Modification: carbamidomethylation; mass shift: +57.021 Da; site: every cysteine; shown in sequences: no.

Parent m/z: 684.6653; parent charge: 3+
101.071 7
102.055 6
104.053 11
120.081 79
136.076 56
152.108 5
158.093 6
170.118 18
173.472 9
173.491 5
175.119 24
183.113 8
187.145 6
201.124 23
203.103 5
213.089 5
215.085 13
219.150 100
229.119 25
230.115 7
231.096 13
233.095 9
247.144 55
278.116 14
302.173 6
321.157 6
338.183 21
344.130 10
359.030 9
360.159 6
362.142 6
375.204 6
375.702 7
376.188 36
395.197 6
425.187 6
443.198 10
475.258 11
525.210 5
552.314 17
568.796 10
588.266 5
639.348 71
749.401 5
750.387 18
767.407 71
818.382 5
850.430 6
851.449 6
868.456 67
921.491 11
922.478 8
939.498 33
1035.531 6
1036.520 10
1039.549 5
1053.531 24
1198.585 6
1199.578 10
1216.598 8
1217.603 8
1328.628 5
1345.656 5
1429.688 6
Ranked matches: {"FVEVMTEYNATQSK(hib)YR": 0.90}
Mods: hydroxyisobutyrylation on K14
Mass error: +3.4 ppm
Matched intensity: 86%
Backbone bonds with an ion: 13 of 15
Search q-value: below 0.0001
Protein match: Syntaxin-1B (Stx1b, P61264)
Species: Mus musculus
Neutral mass: 2050.974 Da
Order not fixed by the main ion series: F1-V2, M5-T6
Matched peaks:
101.071 7 Q immonium
102.055 6 E immonium
104.053 11 M immonium
120.081 79 F immonium
136.076 56 Y immonium
152.108 5 ?
158.093 6 y(1)-NH3
170.118 18 ?
173.472 9 ?
173.491 5 ?
175.119 24 y(1)
183.113 8 ?
187.145 6 ?
201.124 23 internal VE-CO
203.103 5 internal TE-CO
213.089 5 internal TE-H2O
215.085 13 internal MT-H2O
219.150 100 a(2)
229.119 25 internal VE
230.115 7 internal TQ
231.096 13 internal TE
233.095 9 internal MT
247.144 55 b(2)
278.116 14 internal YN
302.173 6 internal SK(hib)
321.157 6 y(2)-NH3
338.183 21 y(2)
344.130 10 ?
359.030 9 ?
360.159 6 internal EVM
362.142 6 ?
375.204 6 y(5)-H2O^2
375.702 7 ?
376.188 36 b(3)
395.197 6 ?
425.187 6 ?
443.198 10 ?
475.258 11 b(4)
525.210 5 ?
552.314 17 y(3)
568.796 10 ?
588.266 5 ?
639.348 71 y(4)
749.401 5 y(5)-H2O
750.387 18 y(5)-NH3
767.407 71 y(5)
818.382 5 b(7)-H2O
850.430 6 ?
851.449 6 ?
868.456 67 y(6)
921.491 11 y(7)-H2O
922.478 8 ?
939.498 33 y(7)
1035.531 6 y(8)-H2O
1036.520 10 y(8)-NH3
1039.549 5 ?
1053.531 24 y(8)
1198.585 6 y(9)-H2O
1199.578 10 y(9)-NH3
1216.598 8 y(9)
1217.603 8 y(9) M+1
1328.628 5 y(10)-NH3
1345.656 5 y(10)
1429.688 6 ?

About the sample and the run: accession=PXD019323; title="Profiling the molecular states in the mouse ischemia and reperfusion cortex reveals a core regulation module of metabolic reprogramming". The sample is from Mus musculus. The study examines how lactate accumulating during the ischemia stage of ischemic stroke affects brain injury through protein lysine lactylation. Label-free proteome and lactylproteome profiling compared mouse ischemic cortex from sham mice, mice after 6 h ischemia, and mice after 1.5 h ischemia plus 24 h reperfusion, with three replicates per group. Proteolytic enzyme: trypsin. Acquisition details: instrument Q Exactive Plus, fragmentation HCD.